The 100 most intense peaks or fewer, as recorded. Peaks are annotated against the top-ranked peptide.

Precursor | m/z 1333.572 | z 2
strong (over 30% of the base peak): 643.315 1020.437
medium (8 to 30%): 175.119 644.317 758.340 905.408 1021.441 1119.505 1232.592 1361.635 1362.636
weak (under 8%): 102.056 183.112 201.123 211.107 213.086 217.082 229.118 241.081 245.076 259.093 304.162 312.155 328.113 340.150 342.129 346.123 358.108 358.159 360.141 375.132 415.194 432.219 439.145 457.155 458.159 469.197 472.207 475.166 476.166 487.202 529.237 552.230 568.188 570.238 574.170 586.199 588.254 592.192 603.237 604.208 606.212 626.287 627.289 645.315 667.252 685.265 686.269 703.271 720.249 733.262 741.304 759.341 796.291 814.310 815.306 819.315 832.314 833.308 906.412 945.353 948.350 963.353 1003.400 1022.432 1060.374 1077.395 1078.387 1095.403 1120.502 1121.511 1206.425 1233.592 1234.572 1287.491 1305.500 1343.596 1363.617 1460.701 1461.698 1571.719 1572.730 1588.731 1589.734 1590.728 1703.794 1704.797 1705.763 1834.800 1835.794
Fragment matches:
y1+ +R: 175.12
y2+ +E: 304.16
y3+ +Q: 432.22
y5+ +PN: 643.32
y6+ +D: 758.34
y7+ +F: 905.41
y8+ +D: 1020.44
y9+ +V: 1119.51
y10+ +L: 1232.59
y11+ +E: 1361.64
y12+ +V: 1460.70
y14+ +DQ: 1703.79
y15+ +M: 1834.80
b2+ +EV: 229.12
b3+ +E: 358.16
b4+ +E: 487.20
b5+ +T: 588.25
b6+ +D: 703.27
b7+ +E: 832.31
b8+ +M: 963.35
b9+ +D: 1078.39
b11+ +QV: 1305.50
y3-NH3+: 415.19
y4-NH3+: 529.24
y5-NH3+: 626.29
y6-NH3+: 741.30
y8-NH3+: 1003.40
y13-NH3+: 1571.72
b2-H2O+: 211.11
b3-H2O+: 340.15
b4-H2O+: 469.20
b5-H2O+: 570.24
b6-H2O+: 685.27
b7-H2O+: 814.31
b8-H2O+: 945.35
b9-H2O+: 1060.37
b11-H2O+: 1287.49
a1+: 102.06
a2+: 201.12
DP internal: 213.09
TD internal: 217.08
EE-H2O internal: 241.08
DE internal: 245.08
EE internal: 259.09
ETD-H2O internal: 328.11
EET-H2O internal: 342.13
ETD internal: 346.12
EET internal: 360.14
MDQ internal: 375.13
DQVE internal: 472.21
EETD internal: 475.17
EETD internal iso1: 476.17
y5-NH3+ iso1: 627.29
y5+ iso1: 644.32
y5+ iso2: 645.32
b6-H2O+ iso1: 686.27
y6+ iso1: 759.34
b7-H2O+ iso1: 815.31
y7+ iso1: 906.41
y8+ iso1: 1021.44
y9+ iso1: 1120.50
y9+ iso2: 1121.51
y10+ iso1: 1233.59
y11+ iso1: 1362.64
y12+ iso1: 1461.70
y13-NH3+ iso1: 1572.73
y14+ iso1: 1704.80
y15+ iso1: 1835.79
Peptide call: EVEETDEMDQVELVDFDPNQER
Confidence: 0.99
Share of listed intensity explained: 89%
Bonds covered: 19 of 21
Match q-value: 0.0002
Taxon: Homo sapiens
Order not fixed by the main ion series: E1-V2, P18-N19

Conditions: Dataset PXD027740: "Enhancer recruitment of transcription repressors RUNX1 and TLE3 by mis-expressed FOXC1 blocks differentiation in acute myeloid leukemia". Source species: Homo sapiens. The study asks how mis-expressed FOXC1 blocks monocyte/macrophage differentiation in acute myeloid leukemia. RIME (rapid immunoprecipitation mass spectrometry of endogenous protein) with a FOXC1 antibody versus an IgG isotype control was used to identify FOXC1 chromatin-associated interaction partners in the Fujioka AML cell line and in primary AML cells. Recorded for this sample: strain: Fujioka; material: cultured cells, crosslinked nuclear lysate; clinical group: acute myeloid leukemia; treatment: FOXC1 antibody pull-down; extract: RIME immunoprecipitate. Cleaved with trypsin. Instrument used: Q Exactive. Fragmentation used: HCD.